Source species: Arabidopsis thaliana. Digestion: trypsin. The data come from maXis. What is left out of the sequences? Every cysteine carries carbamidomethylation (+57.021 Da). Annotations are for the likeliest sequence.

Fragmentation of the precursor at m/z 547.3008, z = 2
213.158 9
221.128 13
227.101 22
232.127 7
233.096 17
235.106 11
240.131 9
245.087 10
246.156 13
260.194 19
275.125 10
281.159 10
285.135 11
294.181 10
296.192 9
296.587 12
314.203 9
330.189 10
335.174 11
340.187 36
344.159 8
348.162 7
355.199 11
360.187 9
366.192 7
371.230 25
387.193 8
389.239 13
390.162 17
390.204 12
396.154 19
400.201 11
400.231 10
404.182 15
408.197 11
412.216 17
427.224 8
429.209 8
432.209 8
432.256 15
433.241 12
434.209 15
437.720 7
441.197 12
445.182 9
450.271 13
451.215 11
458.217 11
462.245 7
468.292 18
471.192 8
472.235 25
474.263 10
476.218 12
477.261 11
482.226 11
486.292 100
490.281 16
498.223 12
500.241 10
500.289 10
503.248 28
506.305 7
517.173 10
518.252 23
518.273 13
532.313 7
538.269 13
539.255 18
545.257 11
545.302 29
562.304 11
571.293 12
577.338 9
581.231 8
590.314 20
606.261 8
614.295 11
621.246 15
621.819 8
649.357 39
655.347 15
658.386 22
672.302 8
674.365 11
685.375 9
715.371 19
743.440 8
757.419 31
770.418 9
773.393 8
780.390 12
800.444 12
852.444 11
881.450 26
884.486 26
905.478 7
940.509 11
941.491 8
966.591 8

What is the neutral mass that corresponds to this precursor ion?
1092.587 Da, i.e. (m/z − 1.00728) × 2.

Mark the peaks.
260.194 -> y2 +LK; 389.239 -> y3 +E; 486.292 -> y4 +P; 649.357 -> y5 +Y; 780.390 -> y6 +M; 881.450 -> y7 +T; 213.158 -> b2 +LV; 314.203 -> b3 +T; 371.230 -> y3-H2O; 296.192 -> b3-H2O

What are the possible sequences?
LVTMYPELK
How sure: secure
Could also be: none found

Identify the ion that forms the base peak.
The ion at m/z 486.292 is y4, corresponding to the last 4 residues (PELK), charge 1+.

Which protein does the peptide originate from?
Probable helicase MAGATAMA 3 (MAA3, B6SFA4), residues 634 to 642; it is shared, with other genes numbering 3.

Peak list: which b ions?
b2 and b3.

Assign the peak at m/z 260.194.
Identity of m/z 260.194: y2 - the last 2 residues (LK), charge 1+.